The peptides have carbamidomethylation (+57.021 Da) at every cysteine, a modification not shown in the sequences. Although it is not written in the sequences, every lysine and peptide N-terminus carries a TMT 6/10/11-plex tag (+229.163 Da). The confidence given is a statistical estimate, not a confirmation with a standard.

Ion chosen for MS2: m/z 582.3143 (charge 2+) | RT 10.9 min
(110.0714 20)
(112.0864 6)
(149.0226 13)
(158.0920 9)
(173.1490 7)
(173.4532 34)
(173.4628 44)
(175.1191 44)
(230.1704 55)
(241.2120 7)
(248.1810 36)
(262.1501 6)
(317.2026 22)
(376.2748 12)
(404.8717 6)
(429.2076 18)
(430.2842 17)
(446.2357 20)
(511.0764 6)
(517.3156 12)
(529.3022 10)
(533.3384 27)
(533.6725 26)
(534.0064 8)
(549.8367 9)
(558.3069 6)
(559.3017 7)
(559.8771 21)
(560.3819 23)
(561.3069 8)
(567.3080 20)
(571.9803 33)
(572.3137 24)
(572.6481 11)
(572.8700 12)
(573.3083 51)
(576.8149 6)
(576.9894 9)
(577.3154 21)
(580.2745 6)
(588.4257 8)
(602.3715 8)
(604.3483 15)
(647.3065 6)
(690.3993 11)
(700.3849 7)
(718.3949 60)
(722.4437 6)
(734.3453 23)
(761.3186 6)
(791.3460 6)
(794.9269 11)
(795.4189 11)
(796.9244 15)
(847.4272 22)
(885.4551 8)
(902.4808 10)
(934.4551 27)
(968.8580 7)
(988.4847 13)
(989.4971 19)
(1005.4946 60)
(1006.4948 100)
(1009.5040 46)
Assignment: SLSSNPSSR - 99%
Elemental formula: C44[13C]4H83N14[15N]O18
Bond coverage: 7 of 8
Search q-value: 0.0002
Neutral mass: 1162.614 Da
Order not shown by the fragments: P6-S7
Identified fragments: 718.3949 (b5), 230.1704 (cleaved tag), 573.3083 (parent-H2O++), 175.1191 (y1), 734.3453 (y7), 847.4272 (y8), 317.2026 (b1), 446.2357 (y4), 989.4971 (b8), 429.2076 (y4-NH3), 430.2842 (b2), 604.3483 (b4), 517.3156 (b3), 690.3993 (a5), 902.4808 (b7), 158.0920 (y1-NH3), 885.4551 (b7-NH3), 700.3849 (b5-H2O), 262.1501 (y2), 647.3065 (y6), 112.0864 (immonium R-NH3)

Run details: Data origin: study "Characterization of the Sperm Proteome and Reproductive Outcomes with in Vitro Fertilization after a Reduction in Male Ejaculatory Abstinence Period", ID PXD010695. Origin (species): Homo sapiens. Sample conditions: material: sperm from semen; clinical group: normal. enzyme=trypsin. Data were collected with HCD fragmentation on Orbitrap Fusion.